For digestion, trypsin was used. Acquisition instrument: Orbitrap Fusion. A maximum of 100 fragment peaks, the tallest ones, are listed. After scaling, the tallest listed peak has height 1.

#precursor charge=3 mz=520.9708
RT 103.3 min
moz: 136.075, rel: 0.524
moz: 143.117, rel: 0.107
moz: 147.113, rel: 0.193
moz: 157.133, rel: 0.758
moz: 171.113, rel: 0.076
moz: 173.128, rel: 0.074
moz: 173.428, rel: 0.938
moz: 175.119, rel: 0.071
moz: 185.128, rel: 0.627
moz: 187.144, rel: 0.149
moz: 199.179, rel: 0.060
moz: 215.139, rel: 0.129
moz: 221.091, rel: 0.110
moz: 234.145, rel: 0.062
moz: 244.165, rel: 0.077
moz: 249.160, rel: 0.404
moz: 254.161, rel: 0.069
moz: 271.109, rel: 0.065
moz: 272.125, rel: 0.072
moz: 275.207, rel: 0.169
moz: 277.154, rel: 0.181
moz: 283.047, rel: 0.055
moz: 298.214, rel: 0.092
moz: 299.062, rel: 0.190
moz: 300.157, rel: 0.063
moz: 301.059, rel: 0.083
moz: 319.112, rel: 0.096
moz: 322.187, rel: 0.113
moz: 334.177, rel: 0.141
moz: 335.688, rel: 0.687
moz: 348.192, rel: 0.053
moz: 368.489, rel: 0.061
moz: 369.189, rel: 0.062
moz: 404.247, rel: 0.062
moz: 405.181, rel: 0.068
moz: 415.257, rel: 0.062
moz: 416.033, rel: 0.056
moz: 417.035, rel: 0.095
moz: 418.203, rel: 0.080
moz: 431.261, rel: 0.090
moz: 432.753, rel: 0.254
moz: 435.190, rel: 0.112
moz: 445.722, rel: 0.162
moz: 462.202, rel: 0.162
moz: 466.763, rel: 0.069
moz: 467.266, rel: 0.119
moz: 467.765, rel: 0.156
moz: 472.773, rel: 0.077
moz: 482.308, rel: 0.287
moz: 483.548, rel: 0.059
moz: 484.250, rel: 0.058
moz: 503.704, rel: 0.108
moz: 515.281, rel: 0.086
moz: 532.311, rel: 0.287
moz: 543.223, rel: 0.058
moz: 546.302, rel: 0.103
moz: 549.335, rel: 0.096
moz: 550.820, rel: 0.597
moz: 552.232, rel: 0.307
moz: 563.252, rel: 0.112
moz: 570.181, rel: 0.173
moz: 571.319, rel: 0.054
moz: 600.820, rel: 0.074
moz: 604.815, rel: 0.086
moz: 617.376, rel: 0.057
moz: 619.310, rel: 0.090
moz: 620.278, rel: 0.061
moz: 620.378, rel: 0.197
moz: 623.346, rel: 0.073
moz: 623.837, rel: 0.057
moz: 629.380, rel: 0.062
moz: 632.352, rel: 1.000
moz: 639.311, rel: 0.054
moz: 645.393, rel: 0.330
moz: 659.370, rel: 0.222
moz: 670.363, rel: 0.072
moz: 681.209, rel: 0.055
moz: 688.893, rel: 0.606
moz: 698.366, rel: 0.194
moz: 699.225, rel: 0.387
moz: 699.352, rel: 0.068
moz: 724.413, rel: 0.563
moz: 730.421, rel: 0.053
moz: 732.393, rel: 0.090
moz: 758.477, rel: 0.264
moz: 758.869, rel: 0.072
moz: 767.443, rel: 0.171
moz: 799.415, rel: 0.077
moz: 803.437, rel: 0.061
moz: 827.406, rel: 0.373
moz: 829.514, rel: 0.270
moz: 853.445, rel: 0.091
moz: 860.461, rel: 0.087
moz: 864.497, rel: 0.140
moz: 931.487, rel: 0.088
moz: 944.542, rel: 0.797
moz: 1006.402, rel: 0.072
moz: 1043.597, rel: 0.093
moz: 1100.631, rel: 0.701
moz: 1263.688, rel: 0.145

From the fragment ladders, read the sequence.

The precursor has m/z 520.9708 and charge 3+, which gives a neutral mass of 1559.891 Da.

y series, reading in from the C-terminus, initial value water plus a proton (19.018):
y1 147.113: +128.095 = K
y2 275.207: +128.094 = K
y3 404.247: +129.040 = E
y4 532.311: +128.064 = Q
y5 645.393: +113.082 = L/I
y6 758.477: +113.084 = L/I
y7 829.514: +71.037 = A
y8 944.542: +115.028 = D
y9 1043.597: +99.055 = V
y10 1100.631: +57.034 = G
y11 1263.688: +163.057 = Y
From the final y ion to the whole peptide (MH+): 297.21 = a gap (residues unknown)

Beginning at a proton (1.007), read the b ions from the N-terminus:
b2 185.128: +184.121 = a gap that could be A + L/I
b3 298.214: +113.086 = L/I
b? 732.393: +434.179 = a gap (residues unknown)
b? 803.437: +71.044 = A

Result: <gap 184.121>LYGVDALLQEKK, incomplete where a mass is shown. L stands for leucine or isoleucine, which have the same mass.

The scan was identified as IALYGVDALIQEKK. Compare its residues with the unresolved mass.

184.121 Da is IA, whose residues add up to 184.121.
Whole peptide: calculated 1559.892 Da, measured 1559.891.

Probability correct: 99%
Marked peaks: Imm-Y (136.075) | y1 (147.113) | a2 (157.133) | b2 (185.128) | int(YG) (221.091) | int(LY-CO) (249.160) | int(GVD) (272.125) | y2 (275.207) | int(LY) (277.154) | b3 (298.214) | int(DAL) (300.157) | int(LYG) (334.177) | int(ALY) (348.192) | y3 (404.247) | y7(2+) (415.257) | int(YGVD) (435.190) | y8(2+) (472.773) | y4-NH3 (515.281) | y4 (532.311) | y10(2+) (550.820) | y11-H2O(2+) (623.346) | y11-NH3(2+) (623.837) | y11(2+) (632.352) | y5 (645.393) | y12(2+) (688.893) | y13(2+) (724.413) | b7 (732.393) | y6 (758.477) | b8 (803.437) | y7 (829.514) | y8 (944.542) | y9 (1043.597) | y10 (1100.631) | y11 (1263.688)